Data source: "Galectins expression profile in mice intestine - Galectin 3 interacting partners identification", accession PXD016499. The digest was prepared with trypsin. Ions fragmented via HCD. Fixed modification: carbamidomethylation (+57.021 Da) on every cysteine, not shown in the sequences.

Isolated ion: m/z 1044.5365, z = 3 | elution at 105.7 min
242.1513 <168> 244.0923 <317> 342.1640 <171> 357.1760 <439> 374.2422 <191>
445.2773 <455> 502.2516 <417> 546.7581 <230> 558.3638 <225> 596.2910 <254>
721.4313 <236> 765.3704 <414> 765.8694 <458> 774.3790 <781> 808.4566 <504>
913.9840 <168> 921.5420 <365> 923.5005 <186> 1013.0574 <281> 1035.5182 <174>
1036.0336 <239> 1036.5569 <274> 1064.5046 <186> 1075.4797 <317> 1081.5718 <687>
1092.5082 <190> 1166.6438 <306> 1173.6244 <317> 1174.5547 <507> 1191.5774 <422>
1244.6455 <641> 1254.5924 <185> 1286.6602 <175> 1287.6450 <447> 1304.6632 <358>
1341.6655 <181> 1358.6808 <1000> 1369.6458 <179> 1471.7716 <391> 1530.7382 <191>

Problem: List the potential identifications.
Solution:
* QNIQGHLGEDVIQDLINYCLSYIANIK, 99%

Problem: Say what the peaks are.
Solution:
int. IQ: 242.1513
int. QD: 244.0923
int. IQD: 357.1760
y3+: 374.2422
y4+: 445.2773
b10++: 546.7581
y5+: 558.3638
b11++: 596.2910
y6+: 721.4313
b14-H2O++: 765.3704
b14-NH3++: 765.8694
b14++: 774.3790
y7+: 808.4566
y8+: 921.5420
b10-NH3+: 1075.4797
y9+: 1081.5718
b10+: 1092.5082
b11-NH3+: 1174.5547
b11+: 1191.5774
y10+: 1244.6455
b12-H2O+: 1286.6602
b12-NH3+: 1287.6450
b12+: 1304.6632
y11-NH3+: 1341.6655
y11+: 1358.6808
y12+: 1471.7716

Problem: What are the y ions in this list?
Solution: y3, y4, y5, y6, y7, y8, y9, y10, y11 and y12.